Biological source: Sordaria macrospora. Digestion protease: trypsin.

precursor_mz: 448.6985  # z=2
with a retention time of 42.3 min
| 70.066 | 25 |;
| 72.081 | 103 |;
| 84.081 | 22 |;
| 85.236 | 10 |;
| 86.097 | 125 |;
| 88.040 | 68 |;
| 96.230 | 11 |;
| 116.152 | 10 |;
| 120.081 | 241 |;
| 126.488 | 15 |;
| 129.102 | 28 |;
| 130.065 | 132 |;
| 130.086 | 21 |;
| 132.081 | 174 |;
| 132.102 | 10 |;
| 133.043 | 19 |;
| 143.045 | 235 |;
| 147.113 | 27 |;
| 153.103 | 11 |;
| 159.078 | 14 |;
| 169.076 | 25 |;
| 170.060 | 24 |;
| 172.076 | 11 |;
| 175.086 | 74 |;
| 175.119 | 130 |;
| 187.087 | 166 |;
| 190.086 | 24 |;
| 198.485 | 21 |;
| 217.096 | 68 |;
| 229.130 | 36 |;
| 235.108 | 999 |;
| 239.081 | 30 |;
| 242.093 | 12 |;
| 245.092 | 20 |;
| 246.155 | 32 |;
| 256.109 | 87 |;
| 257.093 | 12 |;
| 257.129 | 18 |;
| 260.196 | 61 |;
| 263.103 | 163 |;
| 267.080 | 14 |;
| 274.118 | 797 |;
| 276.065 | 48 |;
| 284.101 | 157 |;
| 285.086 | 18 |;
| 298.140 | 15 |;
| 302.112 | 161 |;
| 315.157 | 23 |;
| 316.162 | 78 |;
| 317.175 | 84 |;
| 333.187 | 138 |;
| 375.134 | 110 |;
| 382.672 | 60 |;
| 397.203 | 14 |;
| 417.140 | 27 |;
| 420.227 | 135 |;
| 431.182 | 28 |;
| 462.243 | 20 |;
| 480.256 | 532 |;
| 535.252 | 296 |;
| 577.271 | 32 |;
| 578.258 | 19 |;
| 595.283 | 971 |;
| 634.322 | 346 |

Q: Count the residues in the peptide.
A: A total of 7 residues.

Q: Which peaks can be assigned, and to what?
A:
- a1, 88.04
- imm. F, 120.08
- internal-SA, 159.08
- y1, 175.12
- internal-FS-H2O, 217.10
- y2-NH3, 229.13
- internal-FS, 235.11
- y2, 246.16
- internal-DF, 263.10
- a2, 274.12
- b2-H2O, 284.10
- y5++, 298.14
- b2, 302.11
- y3-NH3, 316.16
- y3, 333.19
- y6-NH3++, 382.67
- b3, 417.14
- y4-H2O, 462.24
- y4, 480.26
- y5-H2O, 577.27
- y5-NH3, 578.26
- y5, 595.28

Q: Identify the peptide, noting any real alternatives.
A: DWDFSAR 0.99

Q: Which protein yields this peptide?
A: Guanylate kinase-like domain-containing protein (SMACR_02140, A0A8S8ZYM6), residues 728 to 734.

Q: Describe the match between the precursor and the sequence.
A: By calculation the m/z is 448.6985, which means an error of 0.0 ppm.

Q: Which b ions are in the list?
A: b2 and b3.

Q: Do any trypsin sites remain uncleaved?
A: No missed cleavages.